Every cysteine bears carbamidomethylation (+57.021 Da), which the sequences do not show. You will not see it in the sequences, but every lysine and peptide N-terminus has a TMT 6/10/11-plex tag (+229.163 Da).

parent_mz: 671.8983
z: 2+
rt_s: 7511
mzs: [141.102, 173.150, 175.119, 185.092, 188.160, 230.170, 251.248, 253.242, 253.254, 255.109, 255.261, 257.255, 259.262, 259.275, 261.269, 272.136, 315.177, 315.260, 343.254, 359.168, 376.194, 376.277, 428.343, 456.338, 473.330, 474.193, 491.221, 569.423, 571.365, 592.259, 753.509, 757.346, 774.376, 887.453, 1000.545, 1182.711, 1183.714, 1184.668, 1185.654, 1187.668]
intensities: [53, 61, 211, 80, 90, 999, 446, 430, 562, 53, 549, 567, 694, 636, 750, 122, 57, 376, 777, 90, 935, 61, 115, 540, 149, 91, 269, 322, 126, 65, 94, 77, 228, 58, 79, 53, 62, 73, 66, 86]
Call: LILPSVN[Deamidated]SNR
Posterior probability: 0.99
Close rivals: none in contention
PTMs: deamidation on N7
Formula: C56[13C]4H104N15[15N]O18
Calculated monoisotopic mass: 1341.7819 Da
Error: +0.1 ppm
Matched intensity: 48%
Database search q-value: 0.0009
What each peak is:
* 175.119 = y1
* 230.170 = intact tag
* 272.136 = y2-NH3
* 315.260 = a1
* 343.254 = b1
* 359.168 = y3-NH3
* 376.194 = y3
* 428.343 = a2
* 456.338 = b2
* 474.193 = y4-NH3
* 491.221 = y4
* 569.423 = b3
* 753.509 = b5
* 757.346 = y7-NH3
* 774.376 = y7
* 887.453 = y8
* 1000.545 = y9

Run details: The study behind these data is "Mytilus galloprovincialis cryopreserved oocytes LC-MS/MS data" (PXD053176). Derived from Mytilus galloprovincialis. Recorded for this sample: material: oocytes; multiplexed conditions: seawater control, DMSO 1.5 M, ethylene glycol 1.5 M, each cryoprotectant with flash freezing or monitored slow freezing; fraction: 6. Proteins were digested with trypsin. Mass spectrometer: LTQ Orbitrap Elite.